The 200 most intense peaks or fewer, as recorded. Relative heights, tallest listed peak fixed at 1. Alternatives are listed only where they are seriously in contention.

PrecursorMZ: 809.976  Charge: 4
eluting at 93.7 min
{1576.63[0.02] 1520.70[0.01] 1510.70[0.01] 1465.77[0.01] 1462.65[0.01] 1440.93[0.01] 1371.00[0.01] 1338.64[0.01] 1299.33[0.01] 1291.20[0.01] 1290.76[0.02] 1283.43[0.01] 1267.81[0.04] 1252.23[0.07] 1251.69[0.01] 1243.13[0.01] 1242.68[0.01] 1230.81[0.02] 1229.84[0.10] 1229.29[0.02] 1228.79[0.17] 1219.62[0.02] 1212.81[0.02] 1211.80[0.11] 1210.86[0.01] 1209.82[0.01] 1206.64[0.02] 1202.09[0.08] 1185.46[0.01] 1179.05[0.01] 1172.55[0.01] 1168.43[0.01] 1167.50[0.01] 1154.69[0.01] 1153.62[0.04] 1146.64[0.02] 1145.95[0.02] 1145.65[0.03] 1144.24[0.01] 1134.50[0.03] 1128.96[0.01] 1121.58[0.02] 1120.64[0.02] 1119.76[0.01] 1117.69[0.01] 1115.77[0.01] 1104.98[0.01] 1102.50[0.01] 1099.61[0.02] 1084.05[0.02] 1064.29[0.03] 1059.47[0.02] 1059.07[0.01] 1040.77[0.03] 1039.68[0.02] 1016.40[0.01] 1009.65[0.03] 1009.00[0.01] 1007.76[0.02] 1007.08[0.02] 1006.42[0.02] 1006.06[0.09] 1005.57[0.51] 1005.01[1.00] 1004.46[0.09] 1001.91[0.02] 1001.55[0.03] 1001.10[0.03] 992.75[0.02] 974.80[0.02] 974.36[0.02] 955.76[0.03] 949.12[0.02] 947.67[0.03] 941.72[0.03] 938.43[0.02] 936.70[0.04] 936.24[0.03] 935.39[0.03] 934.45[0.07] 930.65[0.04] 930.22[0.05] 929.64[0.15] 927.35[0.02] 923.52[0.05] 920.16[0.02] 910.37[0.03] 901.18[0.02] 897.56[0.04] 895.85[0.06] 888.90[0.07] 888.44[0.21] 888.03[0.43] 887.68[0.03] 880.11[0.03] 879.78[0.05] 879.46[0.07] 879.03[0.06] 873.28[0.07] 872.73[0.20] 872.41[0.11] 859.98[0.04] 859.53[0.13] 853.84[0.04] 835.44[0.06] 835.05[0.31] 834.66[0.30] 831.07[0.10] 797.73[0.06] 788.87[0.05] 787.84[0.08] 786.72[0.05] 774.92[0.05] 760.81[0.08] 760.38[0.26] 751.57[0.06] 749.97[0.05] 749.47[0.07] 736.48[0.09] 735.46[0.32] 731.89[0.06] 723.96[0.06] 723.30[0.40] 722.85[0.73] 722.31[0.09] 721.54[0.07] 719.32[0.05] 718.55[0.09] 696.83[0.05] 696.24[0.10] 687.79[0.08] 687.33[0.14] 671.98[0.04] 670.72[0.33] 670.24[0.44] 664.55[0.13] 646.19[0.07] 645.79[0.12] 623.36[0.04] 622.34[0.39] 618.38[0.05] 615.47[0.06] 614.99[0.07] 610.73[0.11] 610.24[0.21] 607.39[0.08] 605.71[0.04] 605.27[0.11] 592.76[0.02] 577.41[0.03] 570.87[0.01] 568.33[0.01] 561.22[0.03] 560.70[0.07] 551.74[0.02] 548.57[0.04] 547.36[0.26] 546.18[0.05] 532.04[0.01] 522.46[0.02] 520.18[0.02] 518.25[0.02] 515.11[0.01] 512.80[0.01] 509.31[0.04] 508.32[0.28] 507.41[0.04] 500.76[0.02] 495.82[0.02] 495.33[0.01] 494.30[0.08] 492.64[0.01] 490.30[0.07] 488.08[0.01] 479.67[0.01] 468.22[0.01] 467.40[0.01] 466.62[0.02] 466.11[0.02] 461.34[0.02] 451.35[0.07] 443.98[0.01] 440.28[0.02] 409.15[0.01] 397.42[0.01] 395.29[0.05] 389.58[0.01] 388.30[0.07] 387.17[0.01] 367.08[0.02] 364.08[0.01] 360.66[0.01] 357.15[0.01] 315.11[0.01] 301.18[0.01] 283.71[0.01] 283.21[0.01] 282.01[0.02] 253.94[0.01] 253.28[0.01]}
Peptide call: [+304.2071]-DGSIEGAWVATAGGK[+304.2071]PLALVINGK[+304.2071] 99%
Mods: a TMTpro tag on the N-terminus, a TMTpro tag on K15 and a TMTpro tag on K24
Molecular formula: C128[13C]21H245N31[15N]6O41
Monoisotopic mass: 3235.8750 Da
Bond coverage: 14 of 23
From protein: Putative membrane protein (KY5_4427c, A0A291QDB9)
Location: 54-77
Protein's organism: Streptomyces formicae
Observed mass: 3235.875 Da
Peak identities:
y1: 451.35
y2-H2O: 490.30
y2: 508.32
y2 13C: 509.31
y3-NH3: 605.27
y3: 622.34
y3 13C: 623.36
b10(2+): 645.79
b12-H2O(2+): 722.85
b12(2+): 731.89
y4: 735.46
y4 13C: 736.48
b13(2+): 760.38
y10(2+): 831.07
y5: 834.66
y11(2+): 859.53
y12(2+): 888.03
y6-H2O: 929.64
b7: 934.45
b7 13C: 935.39
y6: 947.67
b15(2+): 1005.01
y15(2+): 1009.65
b8: 1120.64
b18(2+): 1145.65
y9-NH3: 1211.80
y9-NH3 13C: 1212.81
y9: 1228.79
b10: 1290.76

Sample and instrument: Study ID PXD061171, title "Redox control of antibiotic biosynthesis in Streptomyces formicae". This sample is of Streptomyces formicae origin. The protease used was trypsin. These are CID spectra acquired on Orbitrap Eclipse. Fragments were measured at unit resolution, so match them within 0.5 m/z.